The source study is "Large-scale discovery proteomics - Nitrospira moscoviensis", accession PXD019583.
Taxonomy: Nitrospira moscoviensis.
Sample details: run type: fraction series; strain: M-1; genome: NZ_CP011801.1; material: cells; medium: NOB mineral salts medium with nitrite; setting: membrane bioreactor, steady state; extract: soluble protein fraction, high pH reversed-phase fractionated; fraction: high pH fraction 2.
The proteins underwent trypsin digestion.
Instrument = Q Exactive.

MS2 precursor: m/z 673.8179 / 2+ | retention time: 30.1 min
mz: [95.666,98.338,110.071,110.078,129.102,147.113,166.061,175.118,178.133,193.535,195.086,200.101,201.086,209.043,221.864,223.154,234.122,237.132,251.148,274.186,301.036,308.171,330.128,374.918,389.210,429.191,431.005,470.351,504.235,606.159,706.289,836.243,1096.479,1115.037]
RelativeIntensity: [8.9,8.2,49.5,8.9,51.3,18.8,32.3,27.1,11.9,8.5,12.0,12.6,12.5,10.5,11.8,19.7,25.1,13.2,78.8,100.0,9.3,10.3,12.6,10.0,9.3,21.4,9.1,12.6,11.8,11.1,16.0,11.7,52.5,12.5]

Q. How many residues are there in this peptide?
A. Length: 12 residues.

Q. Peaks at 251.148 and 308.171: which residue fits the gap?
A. The spacing comes out at 57.023. That corresponds to glycine (G), residue mass 57.021.

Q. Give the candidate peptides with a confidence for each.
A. LHGSFVSDDDVR, probability 0.99

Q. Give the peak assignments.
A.
m/z 175.12: y1
m/z 274.19: y2
m/z 389.21: y3
m/z 504.24: y4
m/z 706.29: y6
m/z 1096.48: y10
m/z 251.15: b2
m/z 308.17: b3
m/z 223.15: a2
m/z 195.09: int. HG
m/z 330.13: int. DDV
m/z 110.07: immonium H

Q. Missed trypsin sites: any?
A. Missed cleavages: none.